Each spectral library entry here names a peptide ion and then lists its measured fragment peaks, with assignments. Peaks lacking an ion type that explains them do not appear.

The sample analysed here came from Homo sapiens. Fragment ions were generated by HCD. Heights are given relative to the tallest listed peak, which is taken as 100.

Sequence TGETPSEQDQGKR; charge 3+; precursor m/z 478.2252
102.0547	13	immonium E
131.0811	18	a2
141.0651	3	b2-18
157.0966	3	internal PS-28
159.0757	42	b2
167.0817	3	internal PS-18
171.1127	6	internal TP-28
175.1185	7	y1
185.0916	13	internal PS
187.0706	16	internal GE
199.1073	3	internal TP
203.1023	6	internal ET-28
213.0872	7	internal ET-18
231.0970	7	internal ET
270.1088	8	b3-18
288.1183	32	b3
314.1366	5	internal PSE
360.2376	7	y3
371.1588	9	b4-18
389.1689	10	b4
472.2271	4	parent-18^3
474.2279	15	y8^2
488.2920	11	y4
513.7549	7	y9-18^2
514.2460	11	y9-17^2
522.7556	100	y9^2
573.2797	31	y10^2
603.3306	10	y5
666.3203	12	y12^2
860.4263	11	y7
947.4492	26	y8
1044.5071	18	y9
Match probability: 99%

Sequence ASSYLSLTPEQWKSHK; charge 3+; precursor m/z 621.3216
102.0554	13	immonium E
110.0716	20	immonium H
129.1025	29	y1-18
130.0864	7	y1-17
131.0817	29	a2
136.0759	100	immonium Y
141.0660	8	b2-18
147.1129	9	y1
159.0766	34	b2
159.0916	7	immonium W
173.1287	43	internal LS-28
187.1444	6	internal LT-28
199.1080	14	internal TP
201.1236	36	internal LS
215.1390	7	internal LT
223.1078	52	internal SY-28
225.0986	12	internal SH
227.1027	13	internal PE
228.0977	31	b3-18
249.1598	14	internal YL-28
251.1026	24	internal SY
266.1616	6	y2-18
277.1549	7	internal YL
284.1746	7	y2
302.1714	15	internal SLT
346.1768	8	internal SYL-18
355.1616	23	internal PEQ
364.1874	9	internal SYL
371.2037	15	y3
391.1606	6	b4-18
499.3002	16	y4
511.2652	9	y8-18^2
520.2706	37	y8^2
541.2407	10	internal PEQW
570.7940	11	y9^2
669.3373	8	internal PEQWK
670.8510	8	y11^2
685.3792	14	y5
756.3661	7	internal PEQWKS
795.4254	7	y6-18
796.4166	7	y6-17
813.4372	6	y6
942.4779	6	y7
1021.5207	11	y8-18
1039.5334	57	y8
1140.5812	10	y9
Match probability: 99%

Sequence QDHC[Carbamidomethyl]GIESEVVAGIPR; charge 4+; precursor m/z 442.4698
158.0929	13	y1-17
175.1196	38	y1
242.1504	5	internal AGI
255.1454	40	y2-17
272.1720	32	y2
356.1425	8	b6^2
513.3163	100	y5
612.3847	8	y6
711.2859	12	b6
840.3367	17	b7
909.3602	17	b8-18
927.3663	5	b8
1038.4070	12	b9-18
1056.4199	26	b9
Match probability: 99%